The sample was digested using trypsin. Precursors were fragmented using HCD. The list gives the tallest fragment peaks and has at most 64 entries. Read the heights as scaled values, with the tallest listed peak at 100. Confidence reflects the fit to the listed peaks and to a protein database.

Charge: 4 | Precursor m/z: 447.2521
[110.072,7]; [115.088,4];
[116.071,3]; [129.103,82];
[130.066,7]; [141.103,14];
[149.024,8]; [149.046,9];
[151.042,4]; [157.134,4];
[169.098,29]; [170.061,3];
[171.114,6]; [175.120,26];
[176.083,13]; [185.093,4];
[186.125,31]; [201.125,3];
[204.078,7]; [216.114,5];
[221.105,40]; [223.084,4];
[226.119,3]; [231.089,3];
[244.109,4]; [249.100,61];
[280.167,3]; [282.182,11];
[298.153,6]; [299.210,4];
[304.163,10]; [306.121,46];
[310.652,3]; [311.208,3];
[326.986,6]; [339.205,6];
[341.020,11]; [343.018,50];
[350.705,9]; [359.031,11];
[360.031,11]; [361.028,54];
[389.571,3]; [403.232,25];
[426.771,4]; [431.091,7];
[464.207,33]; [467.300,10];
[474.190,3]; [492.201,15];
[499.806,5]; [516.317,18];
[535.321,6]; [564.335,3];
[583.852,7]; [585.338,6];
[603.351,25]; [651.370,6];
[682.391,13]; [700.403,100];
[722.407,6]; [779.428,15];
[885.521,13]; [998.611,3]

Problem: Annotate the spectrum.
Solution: y1+ 175.120, y2+ 304.163, y3+ 403.232, y4+ 516.317, y5+ 603.351, y6+ 700.403, y6++ 350.705, y8+ 885.521, y9+ 998.611, y9++ 499.806, y10++ 535.321, y11++ 583.852, y11+++ 389.571, b2+ 249.100, b3+ 306.121, b4+ 492.201, b5++ 310.652, y5-H2O+ 585.338, y6-H2O+ 682.391, b2-H2O+ 231.089, b4-H2O+ 474.190, a2+ 221.105, a4+ 464.207, PA-CO internal 141.103, PA internal 169.098, LG internal 171.114, PS internal 185.093, GK internal 186.125, SL internal 201.125, GW-CO internal 216.114, GW internal 244.109, PAL internal 282.182, LGK internal 299.210, PALG internal 339.205, PALGK internal 467.300, imm(H) 110.072

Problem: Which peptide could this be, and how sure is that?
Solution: [-17.0265]-QHGWKPALGKPSLVER
Reliability: 0.99

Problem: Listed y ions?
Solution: y1, y2, y3, y4, y5, y6, y8, y9, y10 and y11.

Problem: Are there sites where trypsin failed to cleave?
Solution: Zero.